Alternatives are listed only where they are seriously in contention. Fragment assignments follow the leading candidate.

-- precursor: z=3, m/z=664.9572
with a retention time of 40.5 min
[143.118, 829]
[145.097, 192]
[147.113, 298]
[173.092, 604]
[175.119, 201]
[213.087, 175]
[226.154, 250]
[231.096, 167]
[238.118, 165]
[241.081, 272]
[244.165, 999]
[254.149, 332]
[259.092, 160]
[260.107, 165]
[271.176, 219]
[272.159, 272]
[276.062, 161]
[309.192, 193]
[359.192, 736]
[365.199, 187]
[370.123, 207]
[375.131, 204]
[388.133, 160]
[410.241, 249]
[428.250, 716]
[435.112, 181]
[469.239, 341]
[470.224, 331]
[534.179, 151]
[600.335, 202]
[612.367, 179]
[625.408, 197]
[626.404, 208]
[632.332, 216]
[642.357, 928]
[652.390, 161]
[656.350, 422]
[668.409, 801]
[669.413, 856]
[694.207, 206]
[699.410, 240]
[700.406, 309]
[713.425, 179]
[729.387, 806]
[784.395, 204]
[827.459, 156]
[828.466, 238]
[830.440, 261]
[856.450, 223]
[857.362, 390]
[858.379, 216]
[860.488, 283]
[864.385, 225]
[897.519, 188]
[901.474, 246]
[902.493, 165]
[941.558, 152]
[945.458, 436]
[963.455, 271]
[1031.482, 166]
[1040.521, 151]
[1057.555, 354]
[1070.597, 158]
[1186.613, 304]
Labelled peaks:
mz,ion
175.119,y1
632.332,y5
729.387,y6
365.199,y6(2+)
830.440,y7
945.458,y8
435.112,b3
534.179,b4
694.207,b5
First choice: C[Carbamidomethyl]NC[Carbamidomethyl]VC[Carbamidomethyl]PGTVDTPSLQER
P(correct): 90%
Mods: carbamidomethylation on C1, carbamidomethylation on C3 and carbamidomethylation on C5 | Elemental formula: C78H129N25O30S3 | Calculated mass: 1991.8499 Da | Precursor mass error: -0.1 ppm | Share of listed intensity explained: 13% | Bonds covered: 8 of 16 | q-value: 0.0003 | Protein match: Dehydrogenase/reductase SDR family member 6 (BDH2, Q9BUT1) | Residues: 172-188 | Residues whose order the peaks leave open: C1-C3, P6-V9, S13-E16

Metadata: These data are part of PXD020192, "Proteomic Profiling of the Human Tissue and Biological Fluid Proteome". Species sampled: Homo sapiens. The sample: material: medulla oblongata; clinical group: normal. Digested with trypsin. Acquired on Q Exactive HF with HCD.